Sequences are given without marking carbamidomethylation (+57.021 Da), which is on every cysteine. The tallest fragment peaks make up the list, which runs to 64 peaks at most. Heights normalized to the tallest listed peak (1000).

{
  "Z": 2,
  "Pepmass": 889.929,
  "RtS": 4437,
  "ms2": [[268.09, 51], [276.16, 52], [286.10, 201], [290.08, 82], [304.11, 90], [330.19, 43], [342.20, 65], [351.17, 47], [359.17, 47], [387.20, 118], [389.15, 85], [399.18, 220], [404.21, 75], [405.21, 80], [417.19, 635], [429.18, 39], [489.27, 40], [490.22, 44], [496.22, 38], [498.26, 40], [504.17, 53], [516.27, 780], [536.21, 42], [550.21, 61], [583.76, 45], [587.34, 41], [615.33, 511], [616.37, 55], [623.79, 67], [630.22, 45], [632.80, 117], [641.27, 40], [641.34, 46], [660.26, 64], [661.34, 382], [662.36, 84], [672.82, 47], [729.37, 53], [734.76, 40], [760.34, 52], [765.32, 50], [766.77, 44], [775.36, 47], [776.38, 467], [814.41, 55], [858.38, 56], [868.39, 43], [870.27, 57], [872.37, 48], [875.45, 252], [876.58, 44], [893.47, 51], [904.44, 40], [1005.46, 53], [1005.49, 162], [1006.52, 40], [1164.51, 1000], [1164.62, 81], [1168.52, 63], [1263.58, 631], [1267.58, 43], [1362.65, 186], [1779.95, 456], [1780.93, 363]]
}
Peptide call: [+42.0106]-SSSLVVCEVDGSLQEK, 0.99
Mods: acetylation on the N-terminus | Chemical formula: C73H123N19O30S | Monoisotopic mass: 1777.8404 Da | Intensity explained: 66% | Backbone bonds with an ion: 10 of 15 | Residues the ladder does not order: S1-S3, G11-L13, E15-K16
Annotation:
y2 276.16
b3-H2O 286.10
int(CE) 290.08
b3 304.11
int(VVC) 359.17
int(VCE) 389.15
b4-H2O 399.18
y3 404.21
b4 417.19
b5-H2O 498.26
int(CEVD) 504.17
b5 516.27
b6 615.33
y11-NH3(2+) 623.79
y6 661.34
y12-H2O(2+) 672.82
y13-H2O(2+) 729.37
b7 775.36
y7 776.38
y8 875.45
y10 1164.51
y11 1263.58
y12 1362.65

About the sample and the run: The digest was prepared with trypsin. Source instrument: timsTOF Pro.